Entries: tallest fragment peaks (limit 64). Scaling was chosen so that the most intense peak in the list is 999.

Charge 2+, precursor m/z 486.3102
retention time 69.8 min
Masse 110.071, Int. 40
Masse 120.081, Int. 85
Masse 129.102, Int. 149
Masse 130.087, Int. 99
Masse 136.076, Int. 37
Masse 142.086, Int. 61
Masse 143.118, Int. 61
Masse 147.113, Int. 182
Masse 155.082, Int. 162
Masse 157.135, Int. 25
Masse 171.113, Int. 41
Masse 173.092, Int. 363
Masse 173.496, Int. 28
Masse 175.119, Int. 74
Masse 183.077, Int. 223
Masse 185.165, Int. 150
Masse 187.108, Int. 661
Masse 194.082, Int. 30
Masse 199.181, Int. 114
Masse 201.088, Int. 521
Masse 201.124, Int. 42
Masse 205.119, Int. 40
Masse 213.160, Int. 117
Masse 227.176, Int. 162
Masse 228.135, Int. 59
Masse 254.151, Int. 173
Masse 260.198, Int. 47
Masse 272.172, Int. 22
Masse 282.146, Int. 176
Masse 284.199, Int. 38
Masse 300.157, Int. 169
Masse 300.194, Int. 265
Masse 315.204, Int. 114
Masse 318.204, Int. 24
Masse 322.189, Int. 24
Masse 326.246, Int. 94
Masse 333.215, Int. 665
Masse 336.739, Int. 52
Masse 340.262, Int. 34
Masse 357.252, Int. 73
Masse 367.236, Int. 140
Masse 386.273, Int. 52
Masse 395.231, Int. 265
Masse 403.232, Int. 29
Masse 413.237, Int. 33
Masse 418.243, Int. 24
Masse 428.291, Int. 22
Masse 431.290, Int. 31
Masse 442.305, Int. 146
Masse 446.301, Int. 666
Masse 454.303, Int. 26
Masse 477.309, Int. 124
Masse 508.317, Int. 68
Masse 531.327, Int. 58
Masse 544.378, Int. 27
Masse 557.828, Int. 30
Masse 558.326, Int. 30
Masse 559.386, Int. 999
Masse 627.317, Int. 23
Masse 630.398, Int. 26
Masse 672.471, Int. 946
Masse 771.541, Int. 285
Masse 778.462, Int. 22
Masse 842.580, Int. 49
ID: EAVLLLK[Carboxymethyl]K (fair, 75%)
Neutral mass: 970.606 Da
Peak labels:
Masse 110.071, Int. 40 n/a
Masse 120.081, Int. 85 n/a
Masse 129.102, Int. 149 y1-H2O
Masse 130.087, Int. 99 y1-NH3
Masse 136.076, Int. 37 n/a
Masse 142.086, Int. 61 n/a
Masse 143.118, Int. 61 int AV-CO
Masse 147.113, Int. 182 y1
Masse 155.082, Int. 162 n/a
Masse 157.135, Int. 25 n/a
Masse 171.113, Int. 41 int AV
Masse 173.092, Int. 363 a2
Masse 173.496, Int. 28 n/a
Masse 175.119, Int. 74 n/a
Masse 183.077, Int. 223 b2-H2O
Masse 185.165, Int. 150 int VL-CO
Masse 187.108, Int. 661 n/a
Masse 194.082, Int. 30 n/a
Masse 199.181, Int. 114 int LL-CO
Masse 201.088, Int. 521 b2
Masse 201.124, Int. 42 n/a
Masse 205.119, Int. 40 n/a
Masse 213.160, Int. 117 int VL
Masse 227.176, Int. 162 int LL
Masse 228.135, Int. 59 n/a
Masse 254.151, Int. 173 n/a
Masse 260.198, Int. 47 n/a
Masse 272.172, Int. 22 n/a
Masse 282.146, Int. 176 b3-H2O
Masse 284.199, Int. 38 int AVL
Masse 300.157, Int. 169 b3
Masse 300.194, Int. 265 int LK[Carboxymethyl]
Masse 315.204, Int. 114 y2-H2O
Masse 318.204, Int. 24 n/a
Masse 322.189, Int. 24 n/a
Masse 326.246, Int. 94 int VLL
Masse 333.215, Int. 665 y2
Masse 336.739, Int. 52 y5^2+
Masse 340.262, Int. 34 int LLL
Masse 357.252, Int. 73 n/a
Masse 367.236, Int. 140 n/a
Masse 386.273, Int. 52 y6^2+
Masse 395.231, Int. 265 b4-H2O
Masse 403.232, Int. 29 n/a
Masse 413.237, Int. 33 b4
Masse 418.243, Int. 24 n/a
Masse 428.291, Int. 22 y3-H2O
Masse 431.290, Int. 31 n/a
Masse 442.305, Int. 146 n/a
Masse 446.301, Int. 666 y3
Masse 454.303, Int. 26 n/a
Masse 477.309, Int. 124 precursor-H2O^2+
Masse 508.317, Int. 68 b5-H2O
Masse 531.327, Int. 58 n/a
Masse 544.378, Int. 27 n/a
Masse 557.828, Int. 30 n/a
Masse 558.326, Int. 30 n/a
Masse 559.386, Int. 999 y4
Masse 627.317, Int. 23 n/a
Masse 630.398, Int. 26 n/a
Masse 672.471, Int. 946 y5
Masse 771.541, Int. 285 y6
Masse 778.462, Int. 22 n/a
Masse 842.580, Int. 49 y7

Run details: This one is from Homo sapiens. Sample details: material: immortalized podocytes, streptavidin pulldown; treatment: BioID bait Cdc42; genotype: wild type. The sample was digested using trypsin. Acquisition was done on Orbitrap Fusion.